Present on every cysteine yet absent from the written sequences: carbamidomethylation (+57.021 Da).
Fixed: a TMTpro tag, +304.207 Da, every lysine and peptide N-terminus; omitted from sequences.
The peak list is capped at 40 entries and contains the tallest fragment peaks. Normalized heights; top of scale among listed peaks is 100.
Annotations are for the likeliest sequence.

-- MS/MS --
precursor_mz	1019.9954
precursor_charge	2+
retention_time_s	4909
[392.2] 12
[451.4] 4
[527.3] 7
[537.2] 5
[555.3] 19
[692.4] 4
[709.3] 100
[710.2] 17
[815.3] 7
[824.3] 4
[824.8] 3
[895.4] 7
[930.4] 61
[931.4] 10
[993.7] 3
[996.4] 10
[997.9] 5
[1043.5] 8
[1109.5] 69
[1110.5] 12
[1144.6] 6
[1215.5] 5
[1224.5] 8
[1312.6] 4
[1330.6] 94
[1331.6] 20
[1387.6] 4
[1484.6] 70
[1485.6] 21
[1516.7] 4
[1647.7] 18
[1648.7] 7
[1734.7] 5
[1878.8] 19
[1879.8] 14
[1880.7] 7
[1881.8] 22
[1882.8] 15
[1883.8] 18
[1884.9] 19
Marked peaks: 709.3 y6, 824.3 y7, 895.4 y8, 996.4 y9, 1109.5 y10, 1224.5 y11, 1387.6 y12, 1484.6 y13, 1647.7 y14, 824.8 y14²⁺, 392.2 b1, 555.3 b2, 930.4 b5, 1043.5 b6, 1144.6 b7, 1215.5 b8, 1330.6 b9, 1516.7 b10, 692.4 y6-NH3, 537.2 b2-H2O, 1312.6 b9-H2O, 527.3 a2, 710.2 y6 M+1, 931.4 b5 M+1, 1110.5 y10 M+1, 1331.6 b9 M+1, 1485.6 y13 M+1, 1648.7 y14 M+1
Interpretation: SYPYDLTADWGYGAR
ID confidence: near certain, 99%
Next best: none in contention
Elemental formula: C88[13C]7H132N20[15N]2O28 | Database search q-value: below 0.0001 | Protein: Penicillin amidase (KY5_3385c, A0A291QA90)

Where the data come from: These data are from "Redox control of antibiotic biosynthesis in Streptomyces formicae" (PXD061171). Sample source (organism): Streptomyces formicae. Sample conditions: material: whole-cell biomass; medium: SFM agar; time: 5 days growth. The proteins underwent trypsin digestion. The spectra come from Orbitrap Eclipse, and fragmentation was by CID. Fragment tolerance: 0.5 m/z.